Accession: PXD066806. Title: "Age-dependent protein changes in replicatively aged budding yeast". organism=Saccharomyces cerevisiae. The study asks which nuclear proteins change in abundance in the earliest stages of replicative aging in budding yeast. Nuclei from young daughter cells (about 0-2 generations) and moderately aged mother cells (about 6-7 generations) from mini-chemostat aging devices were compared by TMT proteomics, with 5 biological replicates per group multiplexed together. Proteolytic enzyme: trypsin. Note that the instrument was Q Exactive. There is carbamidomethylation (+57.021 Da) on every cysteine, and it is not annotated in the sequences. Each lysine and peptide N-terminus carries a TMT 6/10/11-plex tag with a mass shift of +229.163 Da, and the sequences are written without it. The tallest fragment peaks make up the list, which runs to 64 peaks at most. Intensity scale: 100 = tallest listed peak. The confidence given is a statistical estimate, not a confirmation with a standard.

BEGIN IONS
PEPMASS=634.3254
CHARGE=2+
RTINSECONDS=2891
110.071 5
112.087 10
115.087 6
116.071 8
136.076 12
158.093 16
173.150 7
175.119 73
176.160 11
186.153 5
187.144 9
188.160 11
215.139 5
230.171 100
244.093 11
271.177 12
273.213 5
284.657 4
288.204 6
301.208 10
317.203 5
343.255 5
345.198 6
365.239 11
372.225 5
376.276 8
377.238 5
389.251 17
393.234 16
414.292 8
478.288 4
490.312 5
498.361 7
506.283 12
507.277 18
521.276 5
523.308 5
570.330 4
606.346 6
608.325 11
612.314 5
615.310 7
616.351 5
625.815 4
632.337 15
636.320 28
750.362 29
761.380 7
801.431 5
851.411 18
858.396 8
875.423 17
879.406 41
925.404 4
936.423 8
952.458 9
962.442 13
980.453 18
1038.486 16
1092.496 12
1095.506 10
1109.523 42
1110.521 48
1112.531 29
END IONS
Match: YNENETIR - 0.99
Theoretical neutral mass: 1266.6407 Da
Explained intensity: 62%
Bonds covered: 7 of 7
From protein: Acetyl-CoA carboxylase (ACC1, Q00955)
Position in protein: 1283-1290
Species: Saccharomyces cerevisiae
Observed mass: 1266.636 Da
Peptide ends: one end was not made by the enzyme
Residues whose order the peaks leave open: none
Peaks accounted for: {"y1": 175.119, "y2": 288.204, "y3": 389.251, "y5": 632.337, "y6": 761.380, "y7": 875.423, "b1": 393.234, "b2": 507.277, "b3": 636.320, "b4": 750.362, "b5": 879.406, "b6": 980.453, "y1-NH3": 158.093, "y2-NH3": 271.177, "y3-NH3": 372.225, "y5-NH3": 615.310, "y7-NH3": 858.396, "b6-H2O": 962.442, "a1": 365.239, "a3": 608.325, "a5": 851.411, "a6": 952.458, "precursor-NH3^2+": 625.815, "int. TI-CO": 187.144, "int. TI": 215.139, "int. NE": 244.093, "immonium R-NH3": 112.087, "immonium Y": 136.076, "whole tag": 230.171}